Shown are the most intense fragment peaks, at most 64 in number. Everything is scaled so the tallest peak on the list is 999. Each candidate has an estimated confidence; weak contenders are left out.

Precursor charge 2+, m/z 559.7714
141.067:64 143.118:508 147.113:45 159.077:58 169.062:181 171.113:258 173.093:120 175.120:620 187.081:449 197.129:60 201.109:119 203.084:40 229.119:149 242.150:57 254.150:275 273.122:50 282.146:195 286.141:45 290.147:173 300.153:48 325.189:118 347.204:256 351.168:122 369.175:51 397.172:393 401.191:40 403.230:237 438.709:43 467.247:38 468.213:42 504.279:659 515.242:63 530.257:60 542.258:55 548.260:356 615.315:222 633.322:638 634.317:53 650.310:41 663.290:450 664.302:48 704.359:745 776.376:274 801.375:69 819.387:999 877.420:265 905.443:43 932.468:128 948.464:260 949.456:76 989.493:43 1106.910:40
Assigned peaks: 175.12 [y1] | 290.15 [y2] | 403.23 [y3] | 504.28 [y4] | 633.32 [y5] | 704.36 [y6] | 819.39 [y7] | 932.47 [y8] | 989.49 [y9] | 300.15 [b3] | 273.12 [y2-17] | 615.32 [y5-18] | 801.38 [y7-18] | 401.19 [y7-18^2+] | 169.06 [b2-18] | 282.15 [b3-18] | 397.17 [b4-18] | 468.21 [b5-18] | 159.08 [a2] | 143.12 [int GL-28] | 171.11 [int GL] | 229.12 [int LD] | 286.14 [int GLD]
Match: EGLDAETLDR
Probability correct: 0.99
Modifications: none; Molecular formula: C45H75N13O20; Theoretical neutral mass: 1117.5251 Da; Mass error: +2.8 ppm; Share of listed intensity explained: 62%; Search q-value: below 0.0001; Source protein: ArsC family protein (BruAb1_0395, Q57EZ2); Location: 36-45

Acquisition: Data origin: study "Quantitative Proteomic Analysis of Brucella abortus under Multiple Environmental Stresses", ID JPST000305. The biological source of the sample is Brucella abortus. Sample details: strain: 104-M; material: cells. The protease here was trypsin. Spectrometer: Q Exactive.